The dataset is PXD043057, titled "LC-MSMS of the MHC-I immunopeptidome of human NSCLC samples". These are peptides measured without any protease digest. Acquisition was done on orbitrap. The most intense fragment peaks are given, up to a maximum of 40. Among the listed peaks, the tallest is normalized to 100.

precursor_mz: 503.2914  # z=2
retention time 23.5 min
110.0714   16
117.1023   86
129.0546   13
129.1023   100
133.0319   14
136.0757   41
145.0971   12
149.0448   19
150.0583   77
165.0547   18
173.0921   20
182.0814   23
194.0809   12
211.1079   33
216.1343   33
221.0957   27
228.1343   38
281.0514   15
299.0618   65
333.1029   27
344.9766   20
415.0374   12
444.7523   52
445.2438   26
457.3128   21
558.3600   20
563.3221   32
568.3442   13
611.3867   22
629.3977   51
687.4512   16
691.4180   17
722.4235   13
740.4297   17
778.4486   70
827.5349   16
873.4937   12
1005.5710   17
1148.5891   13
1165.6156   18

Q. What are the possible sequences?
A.
  VQSKKLTAM	0.99

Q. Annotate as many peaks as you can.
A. 150.0583 -> y1 +M; 221.0957 -> y2 +A; 563.3221 -> y5 +KLT; 691.4180 -> y6 +K; 778.4486 -> y7 +S; 228.1343 -> b2 +VQ; 444.7523 -> y8-H2O++; 445.2438 -> y8-NH3++; 211.1079 -> b2-NH3; 1005.5710 -> prec; 457.3128 -> internal-SKKL

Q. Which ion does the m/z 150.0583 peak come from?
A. You are looking at y1 at m/z 150.0583, which corresponds to the last residue (M), charge 1+.